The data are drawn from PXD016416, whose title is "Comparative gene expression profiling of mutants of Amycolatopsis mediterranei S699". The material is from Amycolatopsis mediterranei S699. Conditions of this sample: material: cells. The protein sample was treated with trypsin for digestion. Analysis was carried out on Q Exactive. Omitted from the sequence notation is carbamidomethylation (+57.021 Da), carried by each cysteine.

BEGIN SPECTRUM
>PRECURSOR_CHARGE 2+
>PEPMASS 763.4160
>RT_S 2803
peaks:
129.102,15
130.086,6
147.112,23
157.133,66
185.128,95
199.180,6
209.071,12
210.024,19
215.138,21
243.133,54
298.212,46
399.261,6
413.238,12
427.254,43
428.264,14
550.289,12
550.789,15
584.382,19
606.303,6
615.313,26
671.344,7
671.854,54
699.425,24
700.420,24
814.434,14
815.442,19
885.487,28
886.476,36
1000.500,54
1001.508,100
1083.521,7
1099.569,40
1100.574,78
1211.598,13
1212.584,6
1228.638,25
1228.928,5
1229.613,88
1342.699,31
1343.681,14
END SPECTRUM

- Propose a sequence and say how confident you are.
  ALIEVDADDRPALK
How sure: 0.99

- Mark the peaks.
  129.102 is y1-H2O, 130.086 is y1-NH3, 147.112 is y1, 157.133 is a2, 185.128 is b2, 215.138 is int. IE-CO, 243.133 is int. IE, 298.212 is b3, 399.261 is a4, 427.254 is b4, 550.289 is y10(2+), 550.789 is y10(2+) 13C, 584.382 is y5, 606.303 is y11-NH3(2+), 671.344 is y12(2+), 699.425 is y6, 814.434 is y7, 885.487 is y8, 1000.500 is y9, 1099.569 is y10, 1211.598 is y11-NH3

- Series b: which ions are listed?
  b2, b3 and b4.